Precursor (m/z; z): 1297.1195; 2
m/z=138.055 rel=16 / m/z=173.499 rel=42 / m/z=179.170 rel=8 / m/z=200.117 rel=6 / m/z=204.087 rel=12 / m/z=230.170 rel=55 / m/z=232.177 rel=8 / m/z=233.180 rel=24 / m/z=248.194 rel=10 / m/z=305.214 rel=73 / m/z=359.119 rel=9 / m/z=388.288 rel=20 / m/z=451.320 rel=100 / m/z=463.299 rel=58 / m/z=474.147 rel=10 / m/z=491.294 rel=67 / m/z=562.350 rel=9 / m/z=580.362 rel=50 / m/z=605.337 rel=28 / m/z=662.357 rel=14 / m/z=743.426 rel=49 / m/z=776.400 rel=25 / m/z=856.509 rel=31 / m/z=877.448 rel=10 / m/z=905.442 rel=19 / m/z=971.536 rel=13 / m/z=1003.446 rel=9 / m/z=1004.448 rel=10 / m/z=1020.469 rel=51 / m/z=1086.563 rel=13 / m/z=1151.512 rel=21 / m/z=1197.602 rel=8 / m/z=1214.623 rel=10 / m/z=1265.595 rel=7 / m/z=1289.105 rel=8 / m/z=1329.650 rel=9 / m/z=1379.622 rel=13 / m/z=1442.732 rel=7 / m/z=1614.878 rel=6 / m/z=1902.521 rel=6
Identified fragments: 305.214 = tag ion, 359.119 = NED internal, 451.320 = y(1), 463.299 = a(1), 474.147 = DQDD internal, 491.294 = b(1), 562.350 = y(2)-H2O, 580.362 = y(2), 605.337 = b(2), 662.357 = b(3), 743.426 = y(3), 776.400 = b(4), 856.509 = y(4), 877.448 = a(5), 905.442 = b(5), 971.536 = y(5), 1003.446 = b(6)-NH3, 1004.448 = b(6)-NH3 isotope, 1020.469 = b(6), 1086.563 = y(6), 1151.512 = b(7), 1197.602 = y(7)-NH3, 1214.623 = y(7), 1329.650 = y(8), 1379.622 = b(9), 1442.732 = y(9)
ID: [TMTpro]-WNGNEDMIDQDDLYEK[TMTpro] (confidence 99%)
PTMs: a TMTpro tag on the N-terminus and a TMTpro tag on K16
Calculated monoisotopic mass: 2592.2299 Da
Precursor mass error: -2.1 ppm
Intensity explained: 76%
Cleavages seen: 15 of 15
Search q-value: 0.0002
Taxon: Rattus norvegicus
Precursor neutral mass: 2592.224 Da

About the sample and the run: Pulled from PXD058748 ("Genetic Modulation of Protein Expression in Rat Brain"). The sample analysed here came from Rattus norvegicus. Recorded for this sample: material: whole brain. Enzyme used for proteolysis: trypsin. Fragmentation was carried out by HCD, with Orbitrap Fusion as the instrument.